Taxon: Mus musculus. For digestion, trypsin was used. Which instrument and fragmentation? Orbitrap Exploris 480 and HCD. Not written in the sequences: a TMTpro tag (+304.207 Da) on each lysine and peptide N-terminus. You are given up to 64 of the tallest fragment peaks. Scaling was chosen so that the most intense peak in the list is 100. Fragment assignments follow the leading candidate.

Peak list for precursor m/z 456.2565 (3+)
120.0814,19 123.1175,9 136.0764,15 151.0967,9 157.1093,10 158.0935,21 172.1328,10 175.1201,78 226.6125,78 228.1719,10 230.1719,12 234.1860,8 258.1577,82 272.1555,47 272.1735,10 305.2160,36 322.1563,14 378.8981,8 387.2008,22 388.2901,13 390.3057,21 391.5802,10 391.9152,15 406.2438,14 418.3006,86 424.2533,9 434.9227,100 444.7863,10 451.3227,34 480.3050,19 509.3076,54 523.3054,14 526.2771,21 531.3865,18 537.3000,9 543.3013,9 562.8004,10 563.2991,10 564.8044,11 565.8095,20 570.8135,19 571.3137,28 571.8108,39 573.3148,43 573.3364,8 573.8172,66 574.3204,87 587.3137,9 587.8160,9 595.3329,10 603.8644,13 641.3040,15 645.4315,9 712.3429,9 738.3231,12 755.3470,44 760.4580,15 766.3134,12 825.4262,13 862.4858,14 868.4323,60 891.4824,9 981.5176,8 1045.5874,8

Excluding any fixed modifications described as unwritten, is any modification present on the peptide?
Yes, specifically oxidation on M7.

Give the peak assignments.
175.1201 (y1) | 322.1563 (y2) | 418.3006 (b1) | 531.3865 (b2) | 645.4315 (b3) | 760.4580 (b4) | 523.3054 (b6²⁺) | 157.1093 (y1-H2O) | 158.0935 (y1-NH3) | 258.1577 (y2-CH4SO) | 387.2008 (y3-CH4SO) | 543.3013 (y4-CH4SO) | 587.8160 (b7-H2O²⁺) | 390.3057 (a1) | 434.9227 (precursor-CH4SO³⁺) | 305.2160 (tag ion)

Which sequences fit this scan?
IINDREM[Oxidation]R
Reliability: high